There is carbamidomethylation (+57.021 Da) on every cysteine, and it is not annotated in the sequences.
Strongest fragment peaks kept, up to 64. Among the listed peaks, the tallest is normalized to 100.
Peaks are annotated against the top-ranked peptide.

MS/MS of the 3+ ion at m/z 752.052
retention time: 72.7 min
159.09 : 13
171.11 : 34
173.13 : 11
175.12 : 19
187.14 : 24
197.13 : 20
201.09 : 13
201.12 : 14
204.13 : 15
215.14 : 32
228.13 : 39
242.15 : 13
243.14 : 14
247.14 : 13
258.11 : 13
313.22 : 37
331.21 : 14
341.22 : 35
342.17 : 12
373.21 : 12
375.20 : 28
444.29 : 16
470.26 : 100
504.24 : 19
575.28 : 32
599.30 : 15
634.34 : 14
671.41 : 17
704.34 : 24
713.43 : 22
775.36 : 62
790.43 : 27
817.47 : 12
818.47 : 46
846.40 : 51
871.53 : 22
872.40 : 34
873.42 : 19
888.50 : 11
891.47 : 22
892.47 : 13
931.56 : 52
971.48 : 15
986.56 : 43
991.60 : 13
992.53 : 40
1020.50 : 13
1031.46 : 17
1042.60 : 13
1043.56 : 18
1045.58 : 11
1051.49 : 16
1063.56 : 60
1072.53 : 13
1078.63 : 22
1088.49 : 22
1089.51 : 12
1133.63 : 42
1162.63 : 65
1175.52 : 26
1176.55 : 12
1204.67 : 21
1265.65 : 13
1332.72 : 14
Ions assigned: 373.21: y3, 470.26: y4, 599.30: y5, 872.40: y7, 971.48: y8, 1072.53: y9, 1020.50: y18^2+, 215.14: b2, 197.13: b2-18, 1051.49: b10-18, 1265.65: b12-18, 187.14: a2, 159.09: Imm-W
First choice: LTLEDVSHSSLTVSWEPPEK (good, 90%)
PTMs: none
Molecular formula: C100H156N24O35
Theoretical neutral mass: 2253.1165 Da
Backbone bonds with an ion: 7 of 19
Order not fixed by the main ion series: L1-T2, L3-L11, S14-W15, P18-K20
Likely interfering peptide: AVGIVATTGVSTEIGK (2+, m/z 751.92): 171.11: b2, 204.13: y2, 228.13: b3, 341.22: b4, 634.34: y6, 790.43: y8, 891.47: y9, 992.53: y10, 1063.56: y11, 1162.63: y12

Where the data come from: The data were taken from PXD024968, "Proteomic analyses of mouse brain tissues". Sample organism: Mus musculus. Digest: trypsin. Instrument: Q Exactive HF (fragmentation by HCD).